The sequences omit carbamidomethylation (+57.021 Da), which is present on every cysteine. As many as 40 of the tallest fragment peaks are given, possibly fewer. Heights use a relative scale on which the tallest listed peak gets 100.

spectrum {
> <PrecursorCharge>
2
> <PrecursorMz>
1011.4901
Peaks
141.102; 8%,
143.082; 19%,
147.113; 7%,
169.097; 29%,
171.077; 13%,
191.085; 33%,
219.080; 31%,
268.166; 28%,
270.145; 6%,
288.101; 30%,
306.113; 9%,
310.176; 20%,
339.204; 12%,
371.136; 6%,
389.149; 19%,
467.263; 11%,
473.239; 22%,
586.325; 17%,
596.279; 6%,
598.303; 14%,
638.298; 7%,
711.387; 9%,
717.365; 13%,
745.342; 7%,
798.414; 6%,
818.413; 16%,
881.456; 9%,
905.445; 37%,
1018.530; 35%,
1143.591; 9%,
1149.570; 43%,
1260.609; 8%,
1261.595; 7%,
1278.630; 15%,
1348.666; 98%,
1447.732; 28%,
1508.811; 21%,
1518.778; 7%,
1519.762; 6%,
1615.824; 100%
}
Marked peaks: 147.113 = y1, 310.176 = y2, 473.239 = y3, 586.325 = y4, 717.365 = y5, 818.413 = y6, 905.445 = y7, 1018.530 = y8, 1149.570 = y9, 1348.666 = y11, 1447.732 = y12, 1518.778 = y13, 1615.824 = y14, 219.080 = b2, 306.113 = b3, 1260.609 = y10-NH3, 288.101 = b3-H2O, 389.149 = b4-H2O, 191.085 = a2, 141.102 = int. PA-CO, 169.097 = int. PA, 268.166 = int. PAV, 270.145 = int. TPA, 339.204 = int. PAVA, 467.263 = int. PAVAQ, 598.303 = int. PAVAQM
First choice: SMSTPAVAQMLSTMLYYK
Confidence: 0.99
Mods: none
Monoisotopic mass: 2020.9672 Da
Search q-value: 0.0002
Precursor neutral mass: 2020.966 Da
Residues whose order the peaks leave open: S1-M2, A8-Q9

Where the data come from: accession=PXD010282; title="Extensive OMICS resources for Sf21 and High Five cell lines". Species in the dataset: Spodoptera frugiperda and Trichoplusia ni. Protease: trypsin. Charge deconvolution was applied to those fragments whose charge was readable.